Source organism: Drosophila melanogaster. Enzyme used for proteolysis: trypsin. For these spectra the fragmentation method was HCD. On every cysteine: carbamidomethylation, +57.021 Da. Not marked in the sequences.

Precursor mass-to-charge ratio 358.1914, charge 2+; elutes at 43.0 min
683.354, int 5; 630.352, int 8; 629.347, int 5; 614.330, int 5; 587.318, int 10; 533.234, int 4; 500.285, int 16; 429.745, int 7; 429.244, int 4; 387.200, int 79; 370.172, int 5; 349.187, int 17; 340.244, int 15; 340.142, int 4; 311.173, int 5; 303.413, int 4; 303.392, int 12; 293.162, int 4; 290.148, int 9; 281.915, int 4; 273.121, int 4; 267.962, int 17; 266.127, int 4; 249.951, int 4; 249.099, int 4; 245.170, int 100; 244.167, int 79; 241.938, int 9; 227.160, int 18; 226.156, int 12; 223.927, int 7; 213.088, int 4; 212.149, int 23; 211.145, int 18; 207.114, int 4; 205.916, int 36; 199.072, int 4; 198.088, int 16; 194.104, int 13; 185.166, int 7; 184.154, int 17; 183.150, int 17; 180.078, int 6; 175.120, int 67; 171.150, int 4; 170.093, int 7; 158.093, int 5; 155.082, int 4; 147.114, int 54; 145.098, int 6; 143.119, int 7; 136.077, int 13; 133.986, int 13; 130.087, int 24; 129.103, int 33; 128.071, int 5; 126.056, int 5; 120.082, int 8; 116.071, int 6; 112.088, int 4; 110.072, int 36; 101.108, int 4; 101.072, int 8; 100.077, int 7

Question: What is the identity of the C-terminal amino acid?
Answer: K (lysine).

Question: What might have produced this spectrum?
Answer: QSAPGQK
Probability correct: 98%

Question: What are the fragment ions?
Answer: 147.11 y1 | 129.10 y1-H2O | 130.09 y1-NH3 | 349.19 prec-H2O²⁺ | 500.29 y5 | 198.09 b2-H2O | 587.32 y6 | 101.07 a1 | 429.24 y4 | 101.11 imm(K) | 199.07 b2-NH3

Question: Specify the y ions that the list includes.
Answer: y1, y4, y5 and y6.

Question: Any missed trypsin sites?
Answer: Zero.

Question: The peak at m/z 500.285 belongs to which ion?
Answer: For m/z 500.285, the assignment is y5: the last 5 residues (APGQK), charge 1+.